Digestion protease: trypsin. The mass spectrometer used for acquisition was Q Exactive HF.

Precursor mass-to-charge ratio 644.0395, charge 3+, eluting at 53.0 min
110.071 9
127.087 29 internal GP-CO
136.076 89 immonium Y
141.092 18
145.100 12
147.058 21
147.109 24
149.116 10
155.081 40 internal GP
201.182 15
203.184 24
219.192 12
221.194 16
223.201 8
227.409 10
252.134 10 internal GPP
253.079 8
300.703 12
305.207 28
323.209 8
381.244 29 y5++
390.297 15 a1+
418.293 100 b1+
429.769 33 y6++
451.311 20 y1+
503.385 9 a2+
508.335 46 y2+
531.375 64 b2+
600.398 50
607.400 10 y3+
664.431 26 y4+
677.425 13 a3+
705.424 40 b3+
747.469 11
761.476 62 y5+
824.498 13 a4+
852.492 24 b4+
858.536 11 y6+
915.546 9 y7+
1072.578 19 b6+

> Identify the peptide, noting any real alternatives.
1. [iTRAQ8plex]-ILC[Propionamide]FYGPPGVGK[iTRAQ8plex] 0.90